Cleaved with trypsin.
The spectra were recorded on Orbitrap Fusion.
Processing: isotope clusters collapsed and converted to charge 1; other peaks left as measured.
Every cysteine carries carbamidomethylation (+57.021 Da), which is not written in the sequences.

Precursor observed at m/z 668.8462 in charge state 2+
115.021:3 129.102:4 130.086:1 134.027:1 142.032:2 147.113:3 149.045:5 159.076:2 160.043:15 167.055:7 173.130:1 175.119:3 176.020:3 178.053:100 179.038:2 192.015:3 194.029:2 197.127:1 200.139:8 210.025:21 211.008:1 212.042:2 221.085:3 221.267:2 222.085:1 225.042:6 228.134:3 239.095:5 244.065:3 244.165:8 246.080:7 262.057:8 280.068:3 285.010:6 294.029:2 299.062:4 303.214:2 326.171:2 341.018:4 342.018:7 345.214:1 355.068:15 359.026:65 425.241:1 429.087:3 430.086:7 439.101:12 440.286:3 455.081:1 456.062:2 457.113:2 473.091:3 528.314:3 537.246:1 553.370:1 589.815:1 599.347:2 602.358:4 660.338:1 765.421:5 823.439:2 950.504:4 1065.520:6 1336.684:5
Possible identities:
  ASLDGQYGLEKR - 90%
Modifications: none; Chemical formula: C57H93N17O20; Mass error: -0.3 ppm; Order not fixed by the main ion series: A1-S2, G5-Q6, G8-E10
Peaks accounted for:
* 159.08 = b2
* 175.12 = y1
* 244.17 = a3
* 303.21 = y2
* 528.31 = y4-NH3
* 589.82 = y10^2
* 602.36 = y5
* 660.34 = p-NH3^2
* 765.42 = y6
* 950.50 = y8
* 1065.52 = y9
* 1336.68 = p